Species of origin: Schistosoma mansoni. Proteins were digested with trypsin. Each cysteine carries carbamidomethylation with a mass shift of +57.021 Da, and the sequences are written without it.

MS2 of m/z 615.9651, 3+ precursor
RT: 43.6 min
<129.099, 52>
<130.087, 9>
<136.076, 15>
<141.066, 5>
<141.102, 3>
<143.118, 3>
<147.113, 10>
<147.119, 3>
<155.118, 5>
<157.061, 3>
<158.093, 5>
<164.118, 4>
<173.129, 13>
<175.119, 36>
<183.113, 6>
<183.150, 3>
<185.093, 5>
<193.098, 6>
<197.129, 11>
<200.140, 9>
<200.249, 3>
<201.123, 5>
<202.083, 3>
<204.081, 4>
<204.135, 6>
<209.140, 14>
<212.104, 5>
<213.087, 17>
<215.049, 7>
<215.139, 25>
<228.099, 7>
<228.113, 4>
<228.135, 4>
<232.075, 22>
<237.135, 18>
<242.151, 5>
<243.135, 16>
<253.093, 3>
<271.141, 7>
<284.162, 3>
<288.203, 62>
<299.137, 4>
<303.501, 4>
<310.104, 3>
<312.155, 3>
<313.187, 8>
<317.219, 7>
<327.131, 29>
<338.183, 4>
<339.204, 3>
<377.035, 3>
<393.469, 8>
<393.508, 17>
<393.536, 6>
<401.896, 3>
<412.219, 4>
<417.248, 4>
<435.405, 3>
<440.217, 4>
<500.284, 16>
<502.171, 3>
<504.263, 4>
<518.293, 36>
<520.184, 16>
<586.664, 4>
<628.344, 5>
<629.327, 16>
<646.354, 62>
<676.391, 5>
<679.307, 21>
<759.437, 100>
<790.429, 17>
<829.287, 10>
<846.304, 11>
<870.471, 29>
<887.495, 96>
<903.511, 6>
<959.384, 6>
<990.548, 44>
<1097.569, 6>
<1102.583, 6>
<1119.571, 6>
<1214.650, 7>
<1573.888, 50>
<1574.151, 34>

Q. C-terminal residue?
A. R, arginine.

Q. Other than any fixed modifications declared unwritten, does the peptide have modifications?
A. No modifications to list.

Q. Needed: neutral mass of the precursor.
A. Using (m/z − 1.00728) × 3, the mass is 1844.873 Da.

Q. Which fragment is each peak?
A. [(158.093, "y1-NH3"), (175.119, "y1"), (185.093, "internal-PD-CO"), (200.140, "internal-NI-CO"), (202.083, "internal-SN"), (204.081, "a2"), (212.104, "internal-NP"), (213.087, "internal-PD"), (215.139, "internal-EL-CO"), (228.135, "internal-NI"), (232.075, "b2"), (242.151, "internal-IQ"), (243.135, "internal-EL"), (288.203, "y2"), (299.137, "internal-SNP"), (327.131, "internal-NPD"), (417.248, "y3"), (440.217, "internal-PDNI"), (500.284, "y4-H2O"), (502.171, "b5-H2O"), (518.293, "y4"), (520.184, "b5"), (628.344, "y5-H2O"), (629.327, "y5-NH3"), (646.354, "y5"), (759.437, "y6"), (846.304, "b8"), (870.471, "y7-NH3"), (887.495, "y7"), (959.384, "b9")]

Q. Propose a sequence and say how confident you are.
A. ACSSNPDNIQLQTELR - firm

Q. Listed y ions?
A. y1, y2, y3, y4, y5, y6 and y7.

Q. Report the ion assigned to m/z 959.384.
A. m/z 959.384 corresponds to b9, i.e. the first 9 residues (ACSSNPDNI), charge 1+.

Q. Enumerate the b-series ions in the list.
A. b2, b5, b8 and b9.

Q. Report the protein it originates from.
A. Putative talin (G4V654), residues 1029 to 1044 (not unique: other genes encoding it, 2).